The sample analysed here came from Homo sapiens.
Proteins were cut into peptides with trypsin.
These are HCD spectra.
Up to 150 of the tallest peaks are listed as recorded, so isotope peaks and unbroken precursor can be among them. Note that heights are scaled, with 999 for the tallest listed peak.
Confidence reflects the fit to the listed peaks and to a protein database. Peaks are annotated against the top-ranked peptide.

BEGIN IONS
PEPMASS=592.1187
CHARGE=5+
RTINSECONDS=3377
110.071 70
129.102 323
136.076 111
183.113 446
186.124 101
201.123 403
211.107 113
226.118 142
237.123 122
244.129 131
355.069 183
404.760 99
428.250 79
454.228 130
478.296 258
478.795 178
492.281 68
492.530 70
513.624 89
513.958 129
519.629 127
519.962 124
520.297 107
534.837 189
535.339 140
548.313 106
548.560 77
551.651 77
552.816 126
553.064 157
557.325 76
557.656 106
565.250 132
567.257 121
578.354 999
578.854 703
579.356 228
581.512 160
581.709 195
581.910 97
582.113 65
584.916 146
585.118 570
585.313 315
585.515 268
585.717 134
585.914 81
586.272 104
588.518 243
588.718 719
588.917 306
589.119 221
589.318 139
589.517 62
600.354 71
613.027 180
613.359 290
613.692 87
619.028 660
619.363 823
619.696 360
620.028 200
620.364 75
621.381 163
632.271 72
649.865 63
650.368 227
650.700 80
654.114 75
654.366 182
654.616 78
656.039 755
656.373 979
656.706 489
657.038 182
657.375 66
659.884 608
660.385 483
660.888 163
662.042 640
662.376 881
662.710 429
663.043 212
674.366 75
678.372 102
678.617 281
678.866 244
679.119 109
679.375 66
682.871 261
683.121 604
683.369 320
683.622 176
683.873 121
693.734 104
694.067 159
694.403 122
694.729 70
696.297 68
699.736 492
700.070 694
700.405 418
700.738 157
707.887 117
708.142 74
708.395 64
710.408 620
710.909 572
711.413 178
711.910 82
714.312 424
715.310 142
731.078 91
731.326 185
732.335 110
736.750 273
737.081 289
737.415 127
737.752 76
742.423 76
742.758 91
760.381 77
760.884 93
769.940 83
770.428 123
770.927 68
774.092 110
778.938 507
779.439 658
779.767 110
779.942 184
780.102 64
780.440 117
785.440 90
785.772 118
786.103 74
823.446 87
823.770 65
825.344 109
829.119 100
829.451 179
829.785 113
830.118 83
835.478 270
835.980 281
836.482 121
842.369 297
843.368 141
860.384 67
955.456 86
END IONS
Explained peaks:
404.760 → y7++
478.296 → y8++
534.837 → y9++
578.354 → y10++
659.884 → y11++
710.408 → y12++
778.938 → y13++
519.629 → y13+++
835.478 → y14++
557.325 → y14+++
619.028 → y16+++
662.042 → y17+++
699.736 → y18+++
742.423 → y19+++
785.440 → y20+++
829.119 → y21+++
860.384 → b7
621.381 → y5-NH3
769.940 → y13-H2O++
770.428 → y13-NH3++
211.107 → b2-H2O
454.228 → b4-H2O
714.312 → b6-H2O
842.369 → b7-H2O
955.456 → b8-H2O
760.381 → b13-H2O++
201.123 → a2
588.518 → parent-H2O^5
588.718 → parent-NH3^5
428.250 → LEGK internal
110.071 → H immonium
136.076 → Y immonium
478.795 → y8++ M+1
519.962 → y13+++ M+1
520.297 → y13+++ M+2
535.339 → y9++ M+1
557.656 → y14+++ M+1
578.854 → y10++ M+1
579.356 → y10++ M+2
588.917 → parent-NH3^5 M+1
589.119 → parent-NH3^5 M+2
589.318 → parent-NH3^5 M+3
619.363 → y16+++ M+1
619.696 → y16+++ M+2
620.028 → y16+++ M+3
660.385 → y11++ M+1
660.888 → y11++ M+2
662.376 → y17+++ M+1
662.710 → y17+++ M+2
663.043 → y17+++ M+3
700.070 → y18+++ M+1
700.405 → y18+++ M+2
700.738 → y18+++ M+3
710.909 → y12++ M+1
711.413 → y12++ M+2
711.910 → y12++ M+3
715.310 → b6-H2O M+1
742.758 → y19+++ M+1
760.884 → b13-H2O++ M+1
770.927 → y13-NH3++ M+1
779.439 → y13++ M+1
779.942 → y13++ M+2
780.440 → y13++ M+3
785.772 → y20+++ M+1
786.103 → y20+++ M+2
829.451 → y21+++ M+1
829.785 → y21+++ M+2
830.118 → y21+++ M+3
835.980 → y14++ M+1
836.482 → y14++ M+2
843.368 → b7-H2O M+1
Assignment: EVDKMEQLEGKLHTYSLFGLPRLPR (very strong, 99%)
PTMs: none | Elemental formula: C133H214N36O38S | Monoisotopic mass: 2955.5640 Da | Error: -2.3 ppm | Matched intensity: 59% | Bonds covered: 14 of 24 | Protein match: Pleckstrin homology domain-containing family G member 5 (PLEKHG5, O94827) | Location: 266-290 | Observed mass: 2955.557 Da